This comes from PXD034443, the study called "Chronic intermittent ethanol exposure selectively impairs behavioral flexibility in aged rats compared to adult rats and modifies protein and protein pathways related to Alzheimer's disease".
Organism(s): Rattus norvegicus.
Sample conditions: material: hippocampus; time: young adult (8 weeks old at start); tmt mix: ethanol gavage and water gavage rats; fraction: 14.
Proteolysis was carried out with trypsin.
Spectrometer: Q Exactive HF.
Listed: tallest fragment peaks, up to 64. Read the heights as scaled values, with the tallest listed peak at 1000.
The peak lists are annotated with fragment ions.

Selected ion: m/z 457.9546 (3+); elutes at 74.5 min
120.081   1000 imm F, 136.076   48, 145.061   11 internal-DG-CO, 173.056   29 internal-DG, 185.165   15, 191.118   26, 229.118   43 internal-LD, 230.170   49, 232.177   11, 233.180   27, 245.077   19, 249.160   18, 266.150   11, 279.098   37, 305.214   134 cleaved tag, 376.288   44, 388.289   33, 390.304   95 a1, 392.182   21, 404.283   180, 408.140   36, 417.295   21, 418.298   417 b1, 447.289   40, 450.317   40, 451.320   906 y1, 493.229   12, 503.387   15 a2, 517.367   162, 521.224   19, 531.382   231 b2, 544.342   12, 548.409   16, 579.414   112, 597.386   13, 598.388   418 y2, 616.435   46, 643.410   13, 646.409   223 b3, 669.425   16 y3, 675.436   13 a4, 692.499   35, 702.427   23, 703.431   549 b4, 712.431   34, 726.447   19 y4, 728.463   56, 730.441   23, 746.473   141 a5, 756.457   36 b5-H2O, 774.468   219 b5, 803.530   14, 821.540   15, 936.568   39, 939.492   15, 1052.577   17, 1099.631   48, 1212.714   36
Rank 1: [+304.2071]-LLDGAFK[+304.2071]
Confidence: 99%
Modified residues: a TMTpro tag on the N-terminus and a TMTpro tag on K7
Formula: C52[13C]14H108N10[15N]4O16
Theoretical neutral mass: 1370.8419 Da
Error: +0.1 ppm
Intensity explained: 76%
Bond coverage: 6 of 6
Taxon: Rattus norvegicus
Neutral mass: 1370.842 Da